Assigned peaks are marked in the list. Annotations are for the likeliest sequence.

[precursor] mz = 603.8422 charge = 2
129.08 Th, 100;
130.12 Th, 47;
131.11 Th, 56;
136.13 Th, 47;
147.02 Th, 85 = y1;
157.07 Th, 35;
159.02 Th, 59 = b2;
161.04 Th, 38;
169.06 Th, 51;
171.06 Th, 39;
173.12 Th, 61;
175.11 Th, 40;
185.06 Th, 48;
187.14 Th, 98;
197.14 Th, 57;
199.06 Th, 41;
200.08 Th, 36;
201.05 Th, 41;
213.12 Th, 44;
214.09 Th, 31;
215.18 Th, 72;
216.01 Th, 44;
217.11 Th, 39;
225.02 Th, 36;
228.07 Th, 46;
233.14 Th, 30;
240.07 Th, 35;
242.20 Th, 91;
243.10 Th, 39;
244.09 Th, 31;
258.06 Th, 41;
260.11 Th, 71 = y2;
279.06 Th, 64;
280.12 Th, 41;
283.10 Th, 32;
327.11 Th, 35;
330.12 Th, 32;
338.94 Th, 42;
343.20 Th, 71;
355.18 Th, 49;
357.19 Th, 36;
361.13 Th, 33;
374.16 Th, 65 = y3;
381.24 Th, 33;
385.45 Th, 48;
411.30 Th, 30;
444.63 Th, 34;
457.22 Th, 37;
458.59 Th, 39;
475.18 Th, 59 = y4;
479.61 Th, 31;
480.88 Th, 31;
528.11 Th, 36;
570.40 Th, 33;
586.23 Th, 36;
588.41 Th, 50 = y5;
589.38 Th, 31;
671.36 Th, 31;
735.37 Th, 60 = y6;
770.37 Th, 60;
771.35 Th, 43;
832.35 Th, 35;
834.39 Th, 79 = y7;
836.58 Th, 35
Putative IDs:
* SATIVM(+15.99)LTNLK, 95%
Chemical formula: C52H95N13O17S
Calculated monoisotopic mass: 1205.6690 Da
Error: +0.7 ppm
Matched intensity: 18%
Protein: Receptor-type tyrosine-protein phosphatase epsilon (Ptpre, B2GV87)
Protein positions: 226-236
Taxon: Rattus norvegicus
Precursor neutral mass: 1205.670 Da

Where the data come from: This sample is of Rattus norvegicus origin. The sample: strain: Sprague Dawley; material: ventral tegmental area tissue; extract: RIPA lysate, SDS-PAGE in-gel trypsin digest. MS used: Orbitrap Fusion Lumos. Low-resolution MS/MS; allow 0.5 m/z on fragment masses.